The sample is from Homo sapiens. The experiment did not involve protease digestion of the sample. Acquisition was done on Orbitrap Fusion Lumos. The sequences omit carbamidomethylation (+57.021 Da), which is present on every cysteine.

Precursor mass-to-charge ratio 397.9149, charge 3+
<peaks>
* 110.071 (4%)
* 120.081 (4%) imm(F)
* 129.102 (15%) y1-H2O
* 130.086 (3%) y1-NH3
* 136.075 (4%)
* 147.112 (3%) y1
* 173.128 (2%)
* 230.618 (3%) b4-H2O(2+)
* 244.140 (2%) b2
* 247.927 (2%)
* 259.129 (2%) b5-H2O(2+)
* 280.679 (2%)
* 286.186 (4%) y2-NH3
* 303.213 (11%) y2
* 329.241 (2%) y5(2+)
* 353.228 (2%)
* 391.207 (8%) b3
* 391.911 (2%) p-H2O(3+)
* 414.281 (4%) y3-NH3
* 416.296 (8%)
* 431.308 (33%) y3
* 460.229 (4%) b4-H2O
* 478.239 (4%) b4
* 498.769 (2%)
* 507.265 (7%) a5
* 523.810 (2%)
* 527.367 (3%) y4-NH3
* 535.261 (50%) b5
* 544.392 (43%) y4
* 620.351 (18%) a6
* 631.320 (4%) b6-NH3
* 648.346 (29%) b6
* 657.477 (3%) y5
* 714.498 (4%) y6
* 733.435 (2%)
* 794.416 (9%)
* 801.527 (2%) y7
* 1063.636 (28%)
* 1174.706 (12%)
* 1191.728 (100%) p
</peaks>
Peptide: RSFSGLIKRK
Posterior probability: 99%
Modifications: none
Elemental formula: C53H94N18O13
Monoisotopic mass: 1190.7248 Da
Precursor mass error: -1.6 ppm
Explained intensity: 82%
Species: Homo sapiens